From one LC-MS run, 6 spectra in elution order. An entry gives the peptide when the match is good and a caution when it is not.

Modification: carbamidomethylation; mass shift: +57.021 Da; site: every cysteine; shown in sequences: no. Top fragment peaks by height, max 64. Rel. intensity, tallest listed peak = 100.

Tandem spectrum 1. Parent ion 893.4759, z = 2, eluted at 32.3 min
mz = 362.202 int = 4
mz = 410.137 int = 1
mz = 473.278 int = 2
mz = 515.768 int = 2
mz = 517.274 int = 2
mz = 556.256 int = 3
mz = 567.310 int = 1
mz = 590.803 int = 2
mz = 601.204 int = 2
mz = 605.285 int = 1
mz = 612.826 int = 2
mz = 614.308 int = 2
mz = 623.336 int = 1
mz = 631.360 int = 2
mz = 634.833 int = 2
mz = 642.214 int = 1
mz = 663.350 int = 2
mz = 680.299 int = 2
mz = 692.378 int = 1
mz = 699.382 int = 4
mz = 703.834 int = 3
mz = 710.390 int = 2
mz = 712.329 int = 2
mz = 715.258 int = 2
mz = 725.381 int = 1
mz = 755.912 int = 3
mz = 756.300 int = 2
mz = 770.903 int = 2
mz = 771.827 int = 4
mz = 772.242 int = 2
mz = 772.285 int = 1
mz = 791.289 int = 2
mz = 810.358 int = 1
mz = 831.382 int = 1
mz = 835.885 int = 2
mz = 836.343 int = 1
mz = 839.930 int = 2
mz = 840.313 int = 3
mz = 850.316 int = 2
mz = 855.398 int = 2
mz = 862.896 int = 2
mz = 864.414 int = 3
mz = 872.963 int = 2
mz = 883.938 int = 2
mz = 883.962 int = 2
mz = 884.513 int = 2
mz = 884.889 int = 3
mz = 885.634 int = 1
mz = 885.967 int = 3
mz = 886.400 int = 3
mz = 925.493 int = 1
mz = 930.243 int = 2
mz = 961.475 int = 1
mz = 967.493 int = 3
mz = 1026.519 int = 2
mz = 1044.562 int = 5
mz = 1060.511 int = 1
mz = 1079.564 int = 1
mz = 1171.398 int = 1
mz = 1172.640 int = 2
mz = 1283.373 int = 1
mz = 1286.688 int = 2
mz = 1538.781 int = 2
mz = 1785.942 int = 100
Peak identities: {"y3 +NTK": 362.202, "y9": 1044.562, "y10 +K": 1172.640, "y11 +N": 1286.688, "b6": 614.308, "b11^2+": 612.826, "b12^2+ +T": 663.350, "b14 +VN": 1538.781, "y9-18": 1026.519, "y11-18^2+": 634.833, "y13-18^2+": 755.912, "b7-17": 725.381, "p": 1785.942}
Sequences that fit:
1. TGVELNKPTHFTVNTK (fairly confident, 90%)

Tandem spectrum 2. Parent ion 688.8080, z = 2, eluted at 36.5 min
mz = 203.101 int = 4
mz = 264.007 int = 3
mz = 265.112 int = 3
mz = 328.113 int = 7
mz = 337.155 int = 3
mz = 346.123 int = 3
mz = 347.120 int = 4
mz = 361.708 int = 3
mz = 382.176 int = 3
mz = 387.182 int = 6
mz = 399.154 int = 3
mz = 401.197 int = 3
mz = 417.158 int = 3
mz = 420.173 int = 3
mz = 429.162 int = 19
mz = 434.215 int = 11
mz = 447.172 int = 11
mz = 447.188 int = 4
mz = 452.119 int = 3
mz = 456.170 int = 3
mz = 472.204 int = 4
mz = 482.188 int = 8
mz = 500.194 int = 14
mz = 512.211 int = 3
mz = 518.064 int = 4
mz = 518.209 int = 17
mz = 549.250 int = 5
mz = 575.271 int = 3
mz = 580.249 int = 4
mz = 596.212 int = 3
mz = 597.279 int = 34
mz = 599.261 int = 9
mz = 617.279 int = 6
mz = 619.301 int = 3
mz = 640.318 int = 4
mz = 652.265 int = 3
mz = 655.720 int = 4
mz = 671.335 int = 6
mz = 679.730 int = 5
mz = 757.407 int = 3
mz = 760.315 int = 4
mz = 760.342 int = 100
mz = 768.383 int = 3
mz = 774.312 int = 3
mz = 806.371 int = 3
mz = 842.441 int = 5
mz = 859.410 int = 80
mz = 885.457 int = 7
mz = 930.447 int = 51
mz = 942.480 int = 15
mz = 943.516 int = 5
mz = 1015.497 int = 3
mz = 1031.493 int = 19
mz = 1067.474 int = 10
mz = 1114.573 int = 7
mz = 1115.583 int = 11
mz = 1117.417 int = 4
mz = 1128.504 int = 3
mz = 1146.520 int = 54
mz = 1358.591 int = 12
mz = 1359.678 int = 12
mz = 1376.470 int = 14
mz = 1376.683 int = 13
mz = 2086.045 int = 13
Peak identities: {"y3 +CVR": 434.215, "y4 +Y": 597.279, "y5 +Y": 760.342, "y6 +V": 859.410, "y7 +A": 930.447, "y8 +T": 1031.493, "y9 +D": 1146.520, "b3 +TED": 346.123, "b4 +T": 447.172, "b5 +A": 518.209, "b6 +V": 617.279, "y4-17": 580.249, "y9-18": 1128.504, "b3-18": 328.113, "b4-18": 429.162, "b5-18": 500.194, "b6-18": 599.261, "a2": 203.101, "int(EDTA)": 417.158}
Sequences that fit:
1. TEDTAVYYCVR (confident, 99%)

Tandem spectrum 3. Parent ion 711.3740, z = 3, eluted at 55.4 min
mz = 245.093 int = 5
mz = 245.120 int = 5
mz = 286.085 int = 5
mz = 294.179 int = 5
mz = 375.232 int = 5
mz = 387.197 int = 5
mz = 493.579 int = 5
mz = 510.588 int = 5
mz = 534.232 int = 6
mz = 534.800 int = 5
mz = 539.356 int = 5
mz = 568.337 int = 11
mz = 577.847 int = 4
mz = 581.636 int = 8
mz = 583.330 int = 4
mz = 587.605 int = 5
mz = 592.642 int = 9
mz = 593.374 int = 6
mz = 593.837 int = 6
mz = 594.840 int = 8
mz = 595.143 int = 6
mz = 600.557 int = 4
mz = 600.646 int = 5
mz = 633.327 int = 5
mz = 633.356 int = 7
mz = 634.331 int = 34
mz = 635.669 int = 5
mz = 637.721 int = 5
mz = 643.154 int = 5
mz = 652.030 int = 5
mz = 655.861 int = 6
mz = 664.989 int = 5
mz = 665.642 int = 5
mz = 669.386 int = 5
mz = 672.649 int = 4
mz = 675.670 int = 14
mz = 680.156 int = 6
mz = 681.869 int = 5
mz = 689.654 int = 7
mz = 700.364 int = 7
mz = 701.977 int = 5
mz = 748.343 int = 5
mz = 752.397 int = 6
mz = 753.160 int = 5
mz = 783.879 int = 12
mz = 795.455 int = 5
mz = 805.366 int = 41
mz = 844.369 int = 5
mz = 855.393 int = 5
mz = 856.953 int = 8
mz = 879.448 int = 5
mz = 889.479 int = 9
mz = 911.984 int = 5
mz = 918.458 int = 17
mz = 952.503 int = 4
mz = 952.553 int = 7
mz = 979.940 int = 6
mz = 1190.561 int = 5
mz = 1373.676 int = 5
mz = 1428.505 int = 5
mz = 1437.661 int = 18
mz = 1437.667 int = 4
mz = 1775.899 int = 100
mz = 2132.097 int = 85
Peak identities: {"y3 +TVR": 375.232, "y5 +EE": 633.327, "y6 +D": 748.343, "y7 +G": 805.366, "y8 +L": 918.458, "y12": 1437.667, "y15 +PIK": 1775.899, "y15^3+": 592.642, "y16^2+ +K": 952.503, "b15^2+": 879.448, "y12-64": 1373.676, "b11-17^2+": 655.861, "p": 2132.097, "int(PIKPM(+15.99))": 583.330}
Sequences that fit:
1. DLKPIKPM(+15.99)QFLGDEETVR (fairly confident, 90%)

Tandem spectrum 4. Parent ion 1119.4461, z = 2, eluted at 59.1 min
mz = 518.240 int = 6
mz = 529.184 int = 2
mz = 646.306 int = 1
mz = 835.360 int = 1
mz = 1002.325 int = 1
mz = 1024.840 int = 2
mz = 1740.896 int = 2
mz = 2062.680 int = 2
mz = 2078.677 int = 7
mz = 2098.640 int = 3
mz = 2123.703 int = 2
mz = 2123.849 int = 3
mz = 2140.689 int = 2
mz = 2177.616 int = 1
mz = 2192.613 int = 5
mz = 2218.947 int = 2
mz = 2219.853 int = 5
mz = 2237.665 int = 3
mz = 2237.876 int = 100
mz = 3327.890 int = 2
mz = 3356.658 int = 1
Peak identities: {"y4": 518.240, "y7 +TTD": 835.360, "y18": 2123.849, "b5": 529.184, "p": 2237.876}
Sequences that fit:
1. NPDSDPNGPWCYTTDPDMR (tentative, 60%)

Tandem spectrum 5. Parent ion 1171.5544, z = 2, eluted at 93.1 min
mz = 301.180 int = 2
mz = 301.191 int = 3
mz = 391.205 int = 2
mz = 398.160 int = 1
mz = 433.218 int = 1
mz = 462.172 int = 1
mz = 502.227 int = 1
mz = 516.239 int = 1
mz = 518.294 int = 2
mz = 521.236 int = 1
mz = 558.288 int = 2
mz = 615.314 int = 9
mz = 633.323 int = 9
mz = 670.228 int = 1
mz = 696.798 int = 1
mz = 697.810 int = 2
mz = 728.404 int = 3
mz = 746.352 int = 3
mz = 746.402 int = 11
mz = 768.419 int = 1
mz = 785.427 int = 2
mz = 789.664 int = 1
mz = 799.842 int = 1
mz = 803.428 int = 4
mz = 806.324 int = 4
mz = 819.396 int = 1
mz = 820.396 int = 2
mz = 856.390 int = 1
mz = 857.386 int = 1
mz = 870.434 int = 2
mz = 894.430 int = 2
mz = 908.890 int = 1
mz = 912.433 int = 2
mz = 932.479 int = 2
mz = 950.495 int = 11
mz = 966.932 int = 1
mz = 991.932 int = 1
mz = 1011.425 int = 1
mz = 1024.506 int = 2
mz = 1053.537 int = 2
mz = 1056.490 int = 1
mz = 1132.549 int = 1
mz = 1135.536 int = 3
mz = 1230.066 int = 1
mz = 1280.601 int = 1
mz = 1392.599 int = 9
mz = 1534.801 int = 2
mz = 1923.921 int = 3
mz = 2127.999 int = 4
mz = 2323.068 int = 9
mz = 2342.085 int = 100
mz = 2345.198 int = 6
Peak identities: {"y3 +PGK": 301.191, "y5 +QE": 558.288, "y7 +GM": 746.352, "y10 +NQF": 1135.536, "y12 +PC": 1392.599, "y12^2+": 696.798, "y17": 1923.921, "y19 +GF": 2127.999, "b6": 633.323, "b7 +L": 746.402, "b8 +G": 803.428, "b9 +F": 950.495, "b5-18": 502.227, "b6-18": 615.314, "b7-18": 728.404, "b8-18": 785.427, "b9-18": 932.479, "p": 2342.085}
Sequences that fit:
1. DVGFTILGFPCNQFGMQEPGK (confident, 98%)

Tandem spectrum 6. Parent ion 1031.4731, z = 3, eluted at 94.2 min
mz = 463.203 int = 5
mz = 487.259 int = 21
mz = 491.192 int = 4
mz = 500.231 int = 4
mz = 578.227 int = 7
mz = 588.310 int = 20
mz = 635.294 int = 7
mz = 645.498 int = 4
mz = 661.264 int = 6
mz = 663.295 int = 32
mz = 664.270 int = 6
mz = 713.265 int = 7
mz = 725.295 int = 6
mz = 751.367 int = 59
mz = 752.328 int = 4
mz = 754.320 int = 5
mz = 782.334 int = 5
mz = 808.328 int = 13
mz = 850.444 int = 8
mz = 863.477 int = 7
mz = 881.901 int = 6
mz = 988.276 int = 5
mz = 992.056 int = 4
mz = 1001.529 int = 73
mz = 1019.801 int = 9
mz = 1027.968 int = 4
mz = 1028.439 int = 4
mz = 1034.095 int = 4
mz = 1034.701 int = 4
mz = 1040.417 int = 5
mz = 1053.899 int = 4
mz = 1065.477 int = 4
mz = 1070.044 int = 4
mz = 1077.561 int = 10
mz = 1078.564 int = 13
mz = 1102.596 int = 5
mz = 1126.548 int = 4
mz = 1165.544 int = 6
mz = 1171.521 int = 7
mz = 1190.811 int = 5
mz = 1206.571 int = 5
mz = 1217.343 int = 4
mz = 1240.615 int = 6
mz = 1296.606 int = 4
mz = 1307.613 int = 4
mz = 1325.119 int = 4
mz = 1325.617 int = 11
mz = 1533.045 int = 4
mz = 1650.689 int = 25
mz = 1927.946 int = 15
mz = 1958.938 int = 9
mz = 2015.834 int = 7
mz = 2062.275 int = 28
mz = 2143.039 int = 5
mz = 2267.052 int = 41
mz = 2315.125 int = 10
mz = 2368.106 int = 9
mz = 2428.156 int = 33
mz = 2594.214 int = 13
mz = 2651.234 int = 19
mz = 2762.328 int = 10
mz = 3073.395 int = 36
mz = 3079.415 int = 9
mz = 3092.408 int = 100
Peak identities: {"y4": 487.259, "y5 +T": 588.310, "y6 +Y": 751.367, "y7 +V": 850.444, "y9 +LN": 1077.561, "y10 +Y": 1240.615, "y19": 2267.052, "y20 +T": 2368.106, "b4": 463.203, "b5 +D": 578.227, "b6 +F": 725.295, "b17": 2015.834, "y17-18^2+": 1027.968, "b7-18": 808.328, "y9 M+1": 1078.564}
Sequences that fit:
1. SMMLDFTPPEVSEDCLYLNVYTPSQR (fairly confident, 90%)

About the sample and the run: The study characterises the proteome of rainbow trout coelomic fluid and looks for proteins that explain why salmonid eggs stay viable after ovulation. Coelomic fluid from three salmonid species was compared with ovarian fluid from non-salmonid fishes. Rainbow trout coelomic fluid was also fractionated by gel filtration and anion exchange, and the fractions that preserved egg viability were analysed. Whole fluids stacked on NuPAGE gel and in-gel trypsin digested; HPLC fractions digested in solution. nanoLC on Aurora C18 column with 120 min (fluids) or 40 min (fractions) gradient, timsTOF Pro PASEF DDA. The digesting enzyme was trypsin. Data acquired on timsTOF Pro.